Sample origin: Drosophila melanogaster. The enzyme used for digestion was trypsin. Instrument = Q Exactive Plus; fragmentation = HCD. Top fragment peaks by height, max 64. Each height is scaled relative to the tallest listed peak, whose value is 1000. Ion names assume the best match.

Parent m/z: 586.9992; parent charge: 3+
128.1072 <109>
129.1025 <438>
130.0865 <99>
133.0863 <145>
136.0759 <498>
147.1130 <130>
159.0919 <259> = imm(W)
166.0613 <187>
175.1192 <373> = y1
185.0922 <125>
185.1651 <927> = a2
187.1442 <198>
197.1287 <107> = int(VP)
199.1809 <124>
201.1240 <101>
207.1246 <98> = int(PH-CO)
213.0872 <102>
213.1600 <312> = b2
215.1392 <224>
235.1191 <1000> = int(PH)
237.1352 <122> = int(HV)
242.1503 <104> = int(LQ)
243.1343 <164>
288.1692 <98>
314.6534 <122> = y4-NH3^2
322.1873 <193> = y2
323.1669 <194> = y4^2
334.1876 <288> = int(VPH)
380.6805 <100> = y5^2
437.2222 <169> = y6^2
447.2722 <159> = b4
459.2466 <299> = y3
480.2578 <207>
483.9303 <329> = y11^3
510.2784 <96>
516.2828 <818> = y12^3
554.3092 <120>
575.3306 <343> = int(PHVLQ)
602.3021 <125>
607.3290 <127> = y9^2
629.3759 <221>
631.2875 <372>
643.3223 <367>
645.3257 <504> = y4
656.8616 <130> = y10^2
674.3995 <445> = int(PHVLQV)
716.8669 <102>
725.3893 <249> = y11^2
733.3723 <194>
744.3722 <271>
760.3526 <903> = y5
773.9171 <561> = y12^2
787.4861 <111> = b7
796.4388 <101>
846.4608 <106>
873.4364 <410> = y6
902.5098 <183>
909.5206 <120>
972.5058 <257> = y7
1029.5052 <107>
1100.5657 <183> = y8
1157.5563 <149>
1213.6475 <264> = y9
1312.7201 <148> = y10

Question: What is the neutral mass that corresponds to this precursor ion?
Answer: Result 1757.976 Da; calc: (m/z − 1.00728) × 3.

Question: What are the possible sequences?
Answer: LVPHVLQVIDWHFR
Assignment confidence: near certain
Other possibilities: none